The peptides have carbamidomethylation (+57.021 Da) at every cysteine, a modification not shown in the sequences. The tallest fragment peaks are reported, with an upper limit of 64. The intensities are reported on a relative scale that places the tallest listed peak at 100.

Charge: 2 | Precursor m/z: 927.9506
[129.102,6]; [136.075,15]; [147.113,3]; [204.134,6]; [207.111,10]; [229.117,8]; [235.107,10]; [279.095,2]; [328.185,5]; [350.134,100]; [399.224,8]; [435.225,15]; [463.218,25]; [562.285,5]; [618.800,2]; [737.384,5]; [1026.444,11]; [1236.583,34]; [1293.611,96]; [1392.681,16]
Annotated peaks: 147.113 -> y1+; 204.134 -> y2+; 737.384 -> y7+; 1026.444 -> y9+; 1236.583 -> y11+; 618.800 -> y11++; 1293.611 -> y12+; 1392.681 -> y13+; 235.107 -> b2+; 350.134 -> b3+; 463.218 -> b4+; 562.285 -> b5+; 129.102 -> y1-H2O+; 207.111 -> a2+; 435.225 -> a4+; 229.117 -> internal-DL; 279.095 -> internal-YD; 328.185 -> internal-DLV; 136.075 -> immonium Y
Peptide: AYDLVGPICETGDFLGK (99%)
Mods: only the fixed ones | Mass error: -0.2 ppm | Cleavages seen: 9 of 16 | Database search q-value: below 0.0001 | Protein's organism: Pseudomonas putida | Precursor neutral mass: 1853.887 Da

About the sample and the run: The specimen is from Pseudomonas putida KT2440. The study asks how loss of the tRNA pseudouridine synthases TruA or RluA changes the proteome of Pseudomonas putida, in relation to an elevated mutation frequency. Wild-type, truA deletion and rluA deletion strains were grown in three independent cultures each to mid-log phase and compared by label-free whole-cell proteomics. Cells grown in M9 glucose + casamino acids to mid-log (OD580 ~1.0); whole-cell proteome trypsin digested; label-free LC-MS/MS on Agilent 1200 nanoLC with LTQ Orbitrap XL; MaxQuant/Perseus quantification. The protein sample was treated with trypsin for digestion. Instrument: LTQ Orbitrap XL.